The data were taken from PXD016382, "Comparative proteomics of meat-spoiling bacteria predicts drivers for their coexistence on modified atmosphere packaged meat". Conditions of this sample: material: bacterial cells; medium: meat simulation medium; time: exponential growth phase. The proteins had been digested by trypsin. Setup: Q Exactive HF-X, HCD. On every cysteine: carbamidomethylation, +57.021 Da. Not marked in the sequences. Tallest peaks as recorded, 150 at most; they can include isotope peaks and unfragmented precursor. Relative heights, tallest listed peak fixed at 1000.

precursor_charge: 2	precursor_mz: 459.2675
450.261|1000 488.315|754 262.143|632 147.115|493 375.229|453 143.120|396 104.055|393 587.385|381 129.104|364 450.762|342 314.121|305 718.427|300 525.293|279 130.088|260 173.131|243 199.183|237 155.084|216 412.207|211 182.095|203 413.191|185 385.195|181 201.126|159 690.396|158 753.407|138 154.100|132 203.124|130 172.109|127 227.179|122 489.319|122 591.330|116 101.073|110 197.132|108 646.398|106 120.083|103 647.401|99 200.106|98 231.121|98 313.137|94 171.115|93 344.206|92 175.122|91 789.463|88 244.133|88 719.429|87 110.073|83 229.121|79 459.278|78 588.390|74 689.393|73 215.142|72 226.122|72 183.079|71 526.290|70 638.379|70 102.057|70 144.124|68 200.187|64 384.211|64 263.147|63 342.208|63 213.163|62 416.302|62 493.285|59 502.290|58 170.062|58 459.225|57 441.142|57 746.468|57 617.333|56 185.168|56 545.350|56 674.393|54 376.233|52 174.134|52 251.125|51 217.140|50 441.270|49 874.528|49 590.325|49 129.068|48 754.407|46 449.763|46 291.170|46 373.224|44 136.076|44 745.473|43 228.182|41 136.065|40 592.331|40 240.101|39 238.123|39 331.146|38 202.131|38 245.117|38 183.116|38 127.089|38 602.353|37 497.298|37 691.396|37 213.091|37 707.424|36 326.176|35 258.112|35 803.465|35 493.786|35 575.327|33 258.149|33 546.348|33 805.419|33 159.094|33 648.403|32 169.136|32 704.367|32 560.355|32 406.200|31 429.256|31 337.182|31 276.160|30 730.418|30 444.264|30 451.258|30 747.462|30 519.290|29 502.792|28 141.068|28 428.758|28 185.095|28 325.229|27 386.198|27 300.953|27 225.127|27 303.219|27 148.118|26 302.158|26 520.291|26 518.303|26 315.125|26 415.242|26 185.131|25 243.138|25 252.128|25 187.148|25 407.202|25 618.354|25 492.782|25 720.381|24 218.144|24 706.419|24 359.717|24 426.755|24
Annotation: a1+ at 101.073; immonium M at 104.055; y1-H2O+ at 129.104; y1-NH3+ at 130.088; y1+ at 147.115; y1+ isotope at 148.118; a2+ at 172.109; b2-H2O+ at 182.095; b2-NH3+ at 183.079; internal VL-CO at 185.168; b2+ at 200.106; internal LD-CO at 201.126; internal LD-CO isotope at 202.131; internal MV-CO at 203.124; internal VL at 213.163; internal LD at 229.121; internal MV at 231.121; y2-H2O+ at 244.133; y2-NH3+ at 245.117; y2+ at 262.143; y2+ isotope at 263.147; internal AMV at 302.158; b3-H2O+ at 313.137; b3-NH3+ at 314.121; b3-NH3+ isotope at 315.125; b3+ at 331.146; internal LLD at 342.208; internal MVL at 344.206; y6++ at 359.717; y3+ at 375.229; y3+ isotope at 376.233; b4-H2O+ at 412.207; b4-NH3+ at 413.191; internal AMVL at 415.242; prec-H2O++ at 450.261; prec-H2O++ isotope at 450.762; y4+ at 488.315; y4+ isotope at 489.319; b5-H2O+ at 525.293; y5+ at 587.385; y5+ isotope at 588.390; b6-H2O+ at 638.379; y6+ at 718.427; y6+ isotope at 719.429; b7-H2O+ at 753.407; b7-H2O+ isotope at 754.407; y7+ at 789.463
Candidate peptides:
1. QAMVLLDK, probability 99%
PTMs: none | Theoretical neutral mass: 916.5052 Da | Bonds covered: 7 of 7 | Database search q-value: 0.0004 | Species: Brochothrix thermosphacta | Neutral mass: 916.520 Da | Residues whose order the peaks leave open: none
Probable second peptide in the scan: ILVAIDGSK (2+, m/z 458.29): b2+ at 227.179; y3+ at 291.170; y4+ at 406.200; y6+ at 590.325; y7+ at 689.393